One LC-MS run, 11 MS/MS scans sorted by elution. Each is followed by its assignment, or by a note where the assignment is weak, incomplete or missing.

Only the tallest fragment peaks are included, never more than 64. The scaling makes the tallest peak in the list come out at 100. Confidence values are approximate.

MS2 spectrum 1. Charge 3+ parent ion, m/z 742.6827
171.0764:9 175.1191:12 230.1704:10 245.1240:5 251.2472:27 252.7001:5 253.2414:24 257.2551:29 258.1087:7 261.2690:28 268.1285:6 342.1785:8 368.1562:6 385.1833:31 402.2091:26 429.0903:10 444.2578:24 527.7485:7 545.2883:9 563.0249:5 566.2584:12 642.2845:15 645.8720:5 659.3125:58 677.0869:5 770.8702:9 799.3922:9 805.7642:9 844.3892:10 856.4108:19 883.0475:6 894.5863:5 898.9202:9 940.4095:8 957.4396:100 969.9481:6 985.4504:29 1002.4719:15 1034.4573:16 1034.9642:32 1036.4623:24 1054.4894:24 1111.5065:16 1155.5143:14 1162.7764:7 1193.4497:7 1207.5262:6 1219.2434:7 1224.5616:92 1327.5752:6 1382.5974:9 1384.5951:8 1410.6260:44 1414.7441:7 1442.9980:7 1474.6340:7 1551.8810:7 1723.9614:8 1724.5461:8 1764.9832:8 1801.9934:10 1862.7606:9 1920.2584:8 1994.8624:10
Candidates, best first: {"[TMT6plex]-GNSGRDGEP[Oxidation]GPP[Oxidation]GQP[Oxidation]GSP[Oxidation]GGR": "medium"}
Identified fragments: 171.0764 = internal P[Oxidation]G, 175.1191 = y1, 230.1704 = whole tag, 245.1240 = y5 2+, 258.1087 = internal P[Oxidation]GS, 268.1285 = internal P[Oxidation]GP, 385.1833 = y4-NH3, 402.2091 = y4, 527.7485 = y11 2+, 545.2883 = b4, 566.2584 = internal P[Oxidation]GPP[Oxidation]GQ, 642.2845 = y7-NH3, 659.3125 = y7, 799.3922 = b6-NH3, 844.3892 = y9, 856.4108 = b7-NH3, 940.4095 = y10-NH3, 957.4396 = y10, 985.4504 = b8-NH3, 1002.4719 = b8, 1054.4894 = y11, 1111.5065 = y12, 1155.5143 = b10-NH3, 1207.5262 = y13-NH3, 1224.5616 = y13, 1410.6260 = y15

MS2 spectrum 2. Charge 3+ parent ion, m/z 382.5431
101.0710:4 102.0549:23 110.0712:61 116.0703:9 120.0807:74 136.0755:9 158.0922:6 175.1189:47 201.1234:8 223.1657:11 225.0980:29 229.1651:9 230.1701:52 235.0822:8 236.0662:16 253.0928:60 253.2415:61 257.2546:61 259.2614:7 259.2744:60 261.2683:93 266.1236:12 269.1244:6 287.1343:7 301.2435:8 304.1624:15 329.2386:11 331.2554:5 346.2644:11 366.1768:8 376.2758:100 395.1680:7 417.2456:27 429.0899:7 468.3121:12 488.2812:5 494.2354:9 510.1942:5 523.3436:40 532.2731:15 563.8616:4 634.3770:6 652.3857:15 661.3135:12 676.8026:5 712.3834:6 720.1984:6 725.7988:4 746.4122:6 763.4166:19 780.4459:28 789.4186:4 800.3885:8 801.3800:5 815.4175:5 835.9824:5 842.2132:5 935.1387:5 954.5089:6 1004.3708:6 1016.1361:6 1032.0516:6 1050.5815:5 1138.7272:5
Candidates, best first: {"LDHQEFK[TMT6plex]": "fairly high"}
Precursor error: -0.4 ppm
Identified fragments: 101.0710 = Q immonium, 102.0549 = E immonium, 110.0712 = H immonium, 120.0807 = F immonium, 201.1234 = a2, 230.1701 = whole tag, 366.1768 = b3, 376.2758 = y1, 395.1680 = internal HQE, 494.2354 = b4, 510.1942 = internal DHQE, 523.3436 = y2, 634.3770 = y3-H2O, 652.3857 = y3, 763.4166 = y4-NH3, 780.4459 = y4

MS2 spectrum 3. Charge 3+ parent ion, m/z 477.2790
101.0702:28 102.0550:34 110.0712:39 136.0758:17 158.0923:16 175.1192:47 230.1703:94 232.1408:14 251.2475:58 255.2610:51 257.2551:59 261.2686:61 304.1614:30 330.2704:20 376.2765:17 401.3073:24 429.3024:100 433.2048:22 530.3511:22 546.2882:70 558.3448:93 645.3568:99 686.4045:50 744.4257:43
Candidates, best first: {"K[TMT6plex]AEQVVLEER": "fairly high"}
Precursor error: +0.9 ppm
Identified fragments: 101.0702 = Q immonium, 102.0550 = E immonium, 158.0923 = y1-NH3, 175.1192 = y1, 230.1703 = whole tag, 304.1614 = y2, 330.2704 = a1, 401.3073 = a2, 429.3024 = b2, 433.2048 = y3, 530.3511 = a3, 546.2882 = y4, 558.3448 = b3, 645.3568 = y5, 686.4045 = b4, 744.4257 = y6

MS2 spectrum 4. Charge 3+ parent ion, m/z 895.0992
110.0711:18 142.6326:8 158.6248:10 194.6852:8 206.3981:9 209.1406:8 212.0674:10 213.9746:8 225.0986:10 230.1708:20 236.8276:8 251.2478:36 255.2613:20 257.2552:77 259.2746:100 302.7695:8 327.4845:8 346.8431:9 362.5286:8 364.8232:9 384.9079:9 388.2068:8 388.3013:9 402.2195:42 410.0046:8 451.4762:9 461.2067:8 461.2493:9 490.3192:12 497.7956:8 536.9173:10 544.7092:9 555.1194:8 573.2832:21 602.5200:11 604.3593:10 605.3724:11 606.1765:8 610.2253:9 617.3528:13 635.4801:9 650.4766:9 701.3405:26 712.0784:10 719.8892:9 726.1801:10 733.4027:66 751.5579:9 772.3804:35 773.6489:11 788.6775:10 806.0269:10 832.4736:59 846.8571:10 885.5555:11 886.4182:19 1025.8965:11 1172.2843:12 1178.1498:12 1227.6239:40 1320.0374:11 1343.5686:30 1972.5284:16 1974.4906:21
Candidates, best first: {"[TMT6plex]-GN[Deamidated]GNQANNNNDIGNSHVENNK[TMT6plex]": "fairly high"}
Precursor error: +0.4 ppm
Identified fragments: 110.0711 = H immonium, 230.1708 = whole tag, 402.2195 = b2, 490.3192 = y2, 573.2832 = b4, 604.3593 = y3, 701.3405 = b5, 733.4027 = y4, 772.3804 = b6, 832.4736 = y5, 886.4182 = b7, 1227.6239 = y9, 1343.5686 = b11

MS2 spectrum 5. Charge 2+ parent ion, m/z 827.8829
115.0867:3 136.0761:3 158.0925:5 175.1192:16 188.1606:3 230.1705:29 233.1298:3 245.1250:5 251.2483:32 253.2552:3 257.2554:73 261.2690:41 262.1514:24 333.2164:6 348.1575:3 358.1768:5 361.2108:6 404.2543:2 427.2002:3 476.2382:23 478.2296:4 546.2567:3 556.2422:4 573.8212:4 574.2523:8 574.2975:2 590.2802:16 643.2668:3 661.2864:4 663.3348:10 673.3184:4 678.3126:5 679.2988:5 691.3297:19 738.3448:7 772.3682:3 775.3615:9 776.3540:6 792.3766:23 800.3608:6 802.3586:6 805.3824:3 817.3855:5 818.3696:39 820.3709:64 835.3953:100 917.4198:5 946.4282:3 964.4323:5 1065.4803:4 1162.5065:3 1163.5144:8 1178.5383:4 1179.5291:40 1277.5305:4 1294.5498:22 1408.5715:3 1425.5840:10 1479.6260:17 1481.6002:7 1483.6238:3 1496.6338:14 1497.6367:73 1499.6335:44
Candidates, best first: no peptide assigned

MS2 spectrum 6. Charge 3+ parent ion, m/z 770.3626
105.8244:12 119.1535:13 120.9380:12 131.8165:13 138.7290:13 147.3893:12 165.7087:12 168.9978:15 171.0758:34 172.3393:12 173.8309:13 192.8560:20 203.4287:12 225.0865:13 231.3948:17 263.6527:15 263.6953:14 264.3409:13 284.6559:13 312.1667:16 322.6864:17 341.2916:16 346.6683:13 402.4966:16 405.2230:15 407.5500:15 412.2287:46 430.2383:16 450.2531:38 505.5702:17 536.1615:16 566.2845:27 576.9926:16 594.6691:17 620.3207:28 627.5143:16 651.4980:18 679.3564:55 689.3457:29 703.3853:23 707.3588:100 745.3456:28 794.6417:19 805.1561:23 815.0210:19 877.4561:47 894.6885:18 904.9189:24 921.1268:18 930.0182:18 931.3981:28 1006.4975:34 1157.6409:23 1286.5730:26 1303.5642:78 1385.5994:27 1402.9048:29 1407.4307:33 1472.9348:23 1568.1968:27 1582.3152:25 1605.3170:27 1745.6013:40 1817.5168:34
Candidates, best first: {"[TMT6plex]-GYP[Oxidation]GSIGEP[Oxidation]GTTGEEGETGPR": "low"}
Identified fragments: 312.1667 = y3-NH3, 412.2287 = y4-H2O, 430.2383 = y4, 450.2531 = b2, 620.3207 = b4, 679.3564 = a5, 689.3457 = b5-H2O, 707.3588 = b5, 745.3456 = y7, 877.4561 = b7, 931.3981 = y9, 1006.4975 = b8, 1303.5642 = y13

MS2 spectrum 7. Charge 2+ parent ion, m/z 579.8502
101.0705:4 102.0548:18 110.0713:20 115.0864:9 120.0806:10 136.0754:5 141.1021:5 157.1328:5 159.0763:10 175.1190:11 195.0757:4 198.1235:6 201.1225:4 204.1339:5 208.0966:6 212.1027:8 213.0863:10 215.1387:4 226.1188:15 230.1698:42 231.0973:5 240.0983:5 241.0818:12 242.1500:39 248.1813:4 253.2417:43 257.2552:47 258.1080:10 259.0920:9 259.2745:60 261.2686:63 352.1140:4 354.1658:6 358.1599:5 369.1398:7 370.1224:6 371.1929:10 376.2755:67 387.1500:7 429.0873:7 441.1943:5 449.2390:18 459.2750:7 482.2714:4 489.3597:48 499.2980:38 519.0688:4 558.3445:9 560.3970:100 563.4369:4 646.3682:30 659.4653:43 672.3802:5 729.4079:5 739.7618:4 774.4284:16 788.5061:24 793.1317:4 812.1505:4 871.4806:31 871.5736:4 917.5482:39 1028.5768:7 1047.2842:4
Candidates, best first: {"LQEEVALK[TMT6plex]": "high"}
Precursor error: -0.0 ppm
Identified fragments: 101.0705 = Q immonium, 102.0548 = E immonium, 230.1698 = whole tag, 242.1500 = b2, 354.1658 = b3-NH3, 358.1599 = internal EEV, 369.1398 = internal QEE-H2O, 371.1929 = b3, 376.2755 = y1, 387.1500 = internal QEE, 459.2750 = y6 2+, 489.3597 = y2, 560.3970 = y3, 659.4653 = y4, 788.5061 = y5, 917.5482 = y6, 1028.5768 = y7-NH3

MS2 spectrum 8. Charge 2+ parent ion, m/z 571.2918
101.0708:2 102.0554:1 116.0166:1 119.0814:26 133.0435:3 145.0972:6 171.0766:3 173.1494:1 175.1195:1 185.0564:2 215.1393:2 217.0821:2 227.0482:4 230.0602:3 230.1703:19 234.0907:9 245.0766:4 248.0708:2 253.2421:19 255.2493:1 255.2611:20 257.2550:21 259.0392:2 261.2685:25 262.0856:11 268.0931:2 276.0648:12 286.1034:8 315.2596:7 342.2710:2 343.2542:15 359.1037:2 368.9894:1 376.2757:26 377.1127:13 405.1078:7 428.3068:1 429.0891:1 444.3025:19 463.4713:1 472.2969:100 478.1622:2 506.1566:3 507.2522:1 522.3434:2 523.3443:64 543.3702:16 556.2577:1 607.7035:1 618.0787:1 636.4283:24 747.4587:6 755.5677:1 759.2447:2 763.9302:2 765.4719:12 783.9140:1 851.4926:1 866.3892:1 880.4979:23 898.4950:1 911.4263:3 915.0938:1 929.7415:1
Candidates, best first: {"TC[Carbamidomethyl]DEIFK[TMT6plex]": "high"}
Precursor error: +0.2 ppm
Identified fragments: 102.0554 = E immonium, 133.0435 = C(cam) immonium, 230.1703 = whole tag, 234.0907 = a2, 262.0856 = b2, 359.1037 = b3-H2O, 376.2757 = y1, 377.1127 = b3, 405.1078 = internal C[Carbamidomethyl]DE, 478.1622 = a4, 506.1566 = b4, 523.3443 = y2, 636.4283 = y3, 747.4587 = y4-H2O, 765.4719 = y4, 880.4979 = y5

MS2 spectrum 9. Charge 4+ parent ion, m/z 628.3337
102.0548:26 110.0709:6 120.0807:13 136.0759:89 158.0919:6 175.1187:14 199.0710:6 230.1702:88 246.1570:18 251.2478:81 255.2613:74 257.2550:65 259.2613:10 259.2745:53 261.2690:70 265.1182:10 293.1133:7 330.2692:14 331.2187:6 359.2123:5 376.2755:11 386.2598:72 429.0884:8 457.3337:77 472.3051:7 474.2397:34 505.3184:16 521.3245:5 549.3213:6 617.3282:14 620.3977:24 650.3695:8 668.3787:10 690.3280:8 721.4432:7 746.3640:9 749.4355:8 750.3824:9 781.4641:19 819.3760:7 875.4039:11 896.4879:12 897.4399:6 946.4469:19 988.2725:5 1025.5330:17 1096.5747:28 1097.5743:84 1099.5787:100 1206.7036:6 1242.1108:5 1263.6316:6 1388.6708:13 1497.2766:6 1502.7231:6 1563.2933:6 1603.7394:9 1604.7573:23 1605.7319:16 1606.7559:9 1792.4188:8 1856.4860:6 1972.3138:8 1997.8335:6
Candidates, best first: {"VK[TMT6plex]YESEGANK[TMT6plex]AEELEEAR": "high"}
Precursor error: -0.4 ppm
Identified fragments: 102.0548 = E immonium, 136.0759 = Y immonium, 158.0919 = y1-NH3, 175.1187 = y1, 230.1702 = whole tag, 246.1570 = y2, 457.3337 = b2, 617.3282 = y5, 620.3977 = b3, 650.3695 = internal K[TMT6plex]YE, 721.4432 = a4, 746.3640 = y6, 749.4355 = b4, 875.4039 = y7, 946.4469 = y8

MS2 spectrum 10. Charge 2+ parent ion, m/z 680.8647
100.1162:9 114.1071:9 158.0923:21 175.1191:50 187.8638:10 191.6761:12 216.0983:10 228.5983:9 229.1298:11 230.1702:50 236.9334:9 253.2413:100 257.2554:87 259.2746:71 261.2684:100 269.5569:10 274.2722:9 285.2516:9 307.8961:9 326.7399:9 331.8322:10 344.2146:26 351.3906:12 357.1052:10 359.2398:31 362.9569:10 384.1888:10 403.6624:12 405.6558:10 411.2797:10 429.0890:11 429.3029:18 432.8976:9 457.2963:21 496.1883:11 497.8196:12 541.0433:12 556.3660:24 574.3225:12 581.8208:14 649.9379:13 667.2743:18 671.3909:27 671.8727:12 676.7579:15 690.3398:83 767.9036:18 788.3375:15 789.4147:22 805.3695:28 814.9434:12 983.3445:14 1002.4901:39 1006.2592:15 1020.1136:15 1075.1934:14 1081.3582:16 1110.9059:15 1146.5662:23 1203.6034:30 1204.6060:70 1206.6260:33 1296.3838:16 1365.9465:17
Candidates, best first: {"[TMT6plex]-NIVN[Deamidated]SEDLAR": "high"}
Precursor error: -3.6 ppm
Identified fragments: 158.0923 = y1-NH3, 175.1191 = y1, 229.1298 = y2-NH3, 230.1702 = whole tag, 344.2146 = b1, 359.2398 = y3, 429.3029 = a2, 457.2963 = b2, 556.3660 = b3, 671.3909 = b4, 690.3398 = y6, 788.3375 = y7-NH3, 805.3695 = y7, 1002.4901 = b7

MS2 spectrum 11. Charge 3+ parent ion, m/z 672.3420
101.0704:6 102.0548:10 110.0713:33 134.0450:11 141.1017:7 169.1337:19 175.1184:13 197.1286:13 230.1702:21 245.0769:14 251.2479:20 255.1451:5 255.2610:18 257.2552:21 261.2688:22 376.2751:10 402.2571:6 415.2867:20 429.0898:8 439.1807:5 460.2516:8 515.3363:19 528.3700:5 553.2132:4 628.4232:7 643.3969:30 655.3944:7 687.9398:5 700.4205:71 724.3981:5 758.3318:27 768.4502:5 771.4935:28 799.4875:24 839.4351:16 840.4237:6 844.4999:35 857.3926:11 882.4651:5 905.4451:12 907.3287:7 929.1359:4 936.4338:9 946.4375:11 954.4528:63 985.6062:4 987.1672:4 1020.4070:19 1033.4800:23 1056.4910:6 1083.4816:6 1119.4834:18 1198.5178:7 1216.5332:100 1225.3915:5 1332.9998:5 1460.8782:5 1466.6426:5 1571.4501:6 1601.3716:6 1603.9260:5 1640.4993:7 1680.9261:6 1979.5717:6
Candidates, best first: {"[TMT6plex]-ATLITDHSLEEDTSPR with an M+1 precursor": "fairly high"}
Identified fragments: 102.0548 = E immonium, 110.0713 = H immonium, 175.1184 = y1, 230.1702 = whole tag, 255.1451 = y2-NH3, 402.2571 = b2, 460.2516 = y4, 515.3363 = b3, 628.4232 = b4, 844.4999 = b6, 946.4375 = y8, 1033.4800 = y9

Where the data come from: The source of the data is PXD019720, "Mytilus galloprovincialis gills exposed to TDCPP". Organism: Mytilus galloprovincialis. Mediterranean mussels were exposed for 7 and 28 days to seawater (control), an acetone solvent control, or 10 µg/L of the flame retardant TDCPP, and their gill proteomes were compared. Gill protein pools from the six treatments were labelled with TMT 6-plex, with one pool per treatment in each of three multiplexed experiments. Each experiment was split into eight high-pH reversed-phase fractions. Gill proteins extracted in urea/thiourea/CHAPS, pooled (4 gills), acetone-precipitated, reduced, alkylated, trypsin-digested, TMT6plex-labelled, high-pH reversed-phase fractionated (8 fractions); nanoLC-MS/MS on an LTQ Orbitrap Elite. Experimental condition: run type: fraction series; material: gills; mixed conditions: control, solvent control (acetone) and TDCPP 10 µg/L at 7 and 28 days; extract: high pH reversed-phase peptide fraction; fraction: fraction 1. Digestion was done with trypsin. Run on LTQ Orbitrap Elite.